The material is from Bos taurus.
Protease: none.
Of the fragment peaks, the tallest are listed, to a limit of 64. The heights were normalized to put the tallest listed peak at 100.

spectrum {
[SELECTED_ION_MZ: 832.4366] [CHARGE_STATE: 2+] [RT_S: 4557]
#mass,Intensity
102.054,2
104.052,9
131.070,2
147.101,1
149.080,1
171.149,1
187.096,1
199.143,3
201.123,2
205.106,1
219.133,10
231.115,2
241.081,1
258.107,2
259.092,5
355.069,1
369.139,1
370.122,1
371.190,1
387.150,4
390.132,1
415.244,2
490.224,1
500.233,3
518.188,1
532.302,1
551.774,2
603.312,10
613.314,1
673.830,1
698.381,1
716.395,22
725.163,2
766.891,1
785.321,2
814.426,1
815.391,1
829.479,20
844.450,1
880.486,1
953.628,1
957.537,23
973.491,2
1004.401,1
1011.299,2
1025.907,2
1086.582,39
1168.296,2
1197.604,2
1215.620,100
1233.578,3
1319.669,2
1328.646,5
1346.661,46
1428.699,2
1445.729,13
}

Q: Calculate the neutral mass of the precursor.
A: 1662.859 Da, which is the difference m/z − 1.00728 multiplied by 2.

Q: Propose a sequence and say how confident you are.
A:
  LPQTYIIQEEMVVT (confidence 95%)
  PLQTYIIQEEMVVT (confidence 5%)
Two adjacent residues could be the other way round.

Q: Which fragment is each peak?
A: 1215.62 -> b10; 1346.66 -> b11; 1086.58 -> b9; 957.54 -> b8; 716.40 -> b6; 829.48 -> b7; 1445.73 -> b12; 219.13 -> y2; 603.31 -> b5; 104.05 -> immonium M; 259.09 -> EE internal; 1328.65 -> b11-H2O; 387.15 -> QEE internal; 199.14 -> VV internal; 500.23 -> IQEE internal; 258.11 -> QE internal; 1197.60 -> b10-H2O; 102.05 -> y1-H2O; 201.12 -> y2-H2O; 1428.70 -> b12-NH3; 231.12 -> MV internal; 518.19 -> QEEM internal; 369.14 -> QEE-H2O internal; 171.15 -> VV-CO internal; 698.38 -> b6-H2O; 390.13 -> EEM internal; 241.08 -> EE-H2O internal; 371.19 -> IQE internal

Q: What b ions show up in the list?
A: b5, b6, b7, b8, b9, b10, b11 and b12.

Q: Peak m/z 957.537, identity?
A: Assignment for m/z 957.537: b8, i.e. the first 8 residues (LPQTYIIQ), charge 1+.